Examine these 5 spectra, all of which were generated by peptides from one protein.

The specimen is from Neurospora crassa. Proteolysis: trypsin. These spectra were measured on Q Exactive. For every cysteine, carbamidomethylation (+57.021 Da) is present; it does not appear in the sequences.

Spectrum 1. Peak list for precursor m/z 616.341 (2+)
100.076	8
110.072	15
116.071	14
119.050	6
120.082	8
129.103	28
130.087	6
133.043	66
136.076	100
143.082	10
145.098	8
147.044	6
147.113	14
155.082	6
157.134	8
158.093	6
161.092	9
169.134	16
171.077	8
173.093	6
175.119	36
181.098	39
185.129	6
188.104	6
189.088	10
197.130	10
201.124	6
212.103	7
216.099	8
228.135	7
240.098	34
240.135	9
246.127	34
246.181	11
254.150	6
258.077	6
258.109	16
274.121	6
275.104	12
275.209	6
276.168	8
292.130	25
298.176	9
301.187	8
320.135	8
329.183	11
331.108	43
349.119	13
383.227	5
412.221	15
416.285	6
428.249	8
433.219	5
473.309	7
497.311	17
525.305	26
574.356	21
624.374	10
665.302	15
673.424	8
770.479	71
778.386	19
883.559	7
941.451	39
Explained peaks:
y1 +K	147.11
y2 +V	246.18
y4 +GI	416.29
y5 +G	473.31
y6 +T	574.36
y7 +V	673.42
y8 +P	770.48
y9 +L	883.56
b2 +ST	189.09
b3 +C	349.12
y1-H2O	129.10
y1-NH3	130.09
b2-H2O	171.08
b3-H2O	331.11
a2	161.09
int. TGG	216.10
int. GGI	228.14
int. PVT	298.18
int. TGGI	329.18
int. PVTGG	412.22
int. PVTGGI	525.31
Imm-C(cam)	133.04
Peptide: STCLPVTGGIVK
P(correct): 99%

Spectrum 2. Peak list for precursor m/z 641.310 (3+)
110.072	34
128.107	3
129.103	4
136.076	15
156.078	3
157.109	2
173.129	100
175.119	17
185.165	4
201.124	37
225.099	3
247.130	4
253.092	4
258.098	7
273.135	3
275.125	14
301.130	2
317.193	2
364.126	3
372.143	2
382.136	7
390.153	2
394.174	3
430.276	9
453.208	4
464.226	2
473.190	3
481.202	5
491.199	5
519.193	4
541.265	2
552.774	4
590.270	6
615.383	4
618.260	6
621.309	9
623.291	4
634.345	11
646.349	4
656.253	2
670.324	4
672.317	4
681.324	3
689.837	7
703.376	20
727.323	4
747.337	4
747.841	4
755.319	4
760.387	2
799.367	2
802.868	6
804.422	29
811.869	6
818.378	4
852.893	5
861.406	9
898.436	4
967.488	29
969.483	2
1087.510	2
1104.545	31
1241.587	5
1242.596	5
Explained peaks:
y1 +R	175.12
y3 +AA	317.19
y4 +L	430.28
y6 +SE	646.35
y7 +G	703.38
y8 +T	804.42
y9 +Y	967.49
y10 +H	1104.55
y10^2	552.77
y11 +H	1241.59
y11^2	621.31
y12^2 +H	689.84
y13^2 +D	747.34
y14^2 +E	811.87
y15^2 +V	861.41
b2 +SL	201.12
b6	681.32
b7 +H	818.38
y1-H2O	157.11
y10-NH3	1087.51
y14-H2O^2	802.87
y15-NH3^2	852.89
a2	173.13
int. DH-CO	225.10
int. HH-CO	247.13
int. DH	253.09
int. HY-CO	273.14
int. HH	275.13
int. HY	301.13
int. EDH-H2O	364.13
int. EDH	382.14
int. DHH	390.15
int. VEDH	481.20
int. EDHH	519.19
Imm-H	110.07
Imm-Y	136.08
y13^2 iso1	747.84
y11 iso1	1242.60
Peptide: SLVEDHHHYTGSELAAR
P(correct): 99%

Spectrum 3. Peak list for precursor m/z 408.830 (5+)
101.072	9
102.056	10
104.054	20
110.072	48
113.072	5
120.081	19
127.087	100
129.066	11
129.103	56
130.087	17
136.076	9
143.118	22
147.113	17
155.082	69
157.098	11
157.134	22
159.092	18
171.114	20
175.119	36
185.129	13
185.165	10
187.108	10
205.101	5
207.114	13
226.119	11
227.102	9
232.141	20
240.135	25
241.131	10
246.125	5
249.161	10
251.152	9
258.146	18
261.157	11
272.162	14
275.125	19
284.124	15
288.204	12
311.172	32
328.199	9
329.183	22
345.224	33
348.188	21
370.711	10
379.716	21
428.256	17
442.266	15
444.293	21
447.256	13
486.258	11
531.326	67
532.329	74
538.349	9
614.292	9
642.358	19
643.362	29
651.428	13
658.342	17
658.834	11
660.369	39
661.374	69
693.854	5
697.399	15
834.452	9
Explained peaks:
y1 +K	147.11
y2 +N	261.16
y3 +S	348.19
y4 +V	447.26
y6 +HL	697.40
y7 +H	834.45
y8^2 +H	486.26
y12^2	658.34
y13^2 +A	693.85
b2 +VA	171.11
b5 +VSA	428.26
y1-H2O	129.10
y1-NH3	130.09
y5-NH3^2	272.16
a2	143.12
int. AVS-H2O	240.14
int. AVS	258.15
int. AVSA	329.18
Imm-M	104.05
Imm-H	110.07
Peptide: VAVSALLAGGMVHHHLVSNK
P(correct): 98%

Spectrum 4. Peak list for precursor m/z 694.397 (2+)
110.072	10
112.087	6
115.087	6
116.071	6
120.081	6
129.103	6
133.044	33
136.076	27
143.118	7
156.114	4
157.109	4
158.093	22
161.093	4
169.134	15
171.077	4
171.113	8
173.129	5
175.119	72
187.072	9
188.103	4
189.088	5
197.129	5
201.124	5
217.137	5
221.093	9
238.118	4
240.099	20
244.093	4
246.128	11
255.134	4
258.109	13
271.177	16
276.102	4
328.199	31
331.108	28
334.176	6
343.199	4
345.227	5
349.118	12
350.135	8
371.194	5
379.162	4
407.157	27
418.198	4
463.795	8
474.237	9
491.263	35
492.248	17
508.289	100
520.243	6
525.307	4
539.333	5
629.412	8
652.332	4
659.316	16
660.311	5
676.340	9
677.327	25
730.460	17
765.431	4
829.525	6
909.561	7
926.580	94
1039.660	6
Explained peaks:
y1 +R	175.12
y6	629.41
y7 +T	730.46
y8 +V	829.53
y9 +P	926.58
y9^2	463.80
y10 +L	1039.66
b2 +ST	189.09
b3 +C	349.12
y1-H2O	157.11
y1-NH3	158.09
y9-NH3	909.56
b2-H2O	171.08
b3-H2O	331.11
a2	161.09
int. PVTGGI	525.31
Imm-R-NH3	112.09
Imm-C(cam)	133.04
Peptide: STCLPVTGGIVKR
P(correct): 90%

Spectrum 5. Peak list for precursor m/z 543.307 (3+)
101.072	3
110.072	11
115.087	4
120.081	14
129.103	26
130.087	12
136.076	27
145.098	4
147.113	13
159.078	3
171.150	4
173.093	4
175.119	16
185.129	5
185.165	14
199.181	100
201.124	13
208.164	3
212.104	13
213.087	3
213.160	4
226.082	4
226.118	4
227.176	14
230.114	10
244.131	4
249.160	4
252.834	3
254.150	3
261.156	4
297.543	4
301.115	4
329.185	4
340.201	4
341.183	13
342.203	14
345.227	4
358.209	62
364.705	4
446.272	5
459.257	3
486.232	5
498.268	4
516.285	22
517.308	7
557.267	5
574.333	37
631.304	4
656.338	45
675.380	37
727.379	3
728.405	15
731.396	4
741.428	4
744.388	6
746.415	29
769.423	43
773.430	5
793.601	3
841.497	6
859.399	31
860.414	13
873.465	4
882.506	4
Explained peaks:
y1 +R	175.12
y3 +VA	345.23
y4 +T	446.27
y5 +A	517.31
y6 +G	574.33
y7 +T	675.38
y8 +A	746.42
b4	486.23
b5 +A	557.27
b6 +V	656.34
b7 +I	769.42
b8 +I	882.51
y7-H2O^2	329.19
y8-H2O	728.41
y8-H2O^2	364.71
y9-H2O	841.50
b2-H2O^2	120.08
a7	741.43
int. ATG-H2O	212.10
int. ATG	230.11
int. NDA	301.12
Imm-Q	101.07
Peptide: KQNDAVIIATGATVAR
P(correct): 99%

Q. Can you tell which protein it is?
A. Glutamate synthase [NADH] (en(am)-2, V5IN94).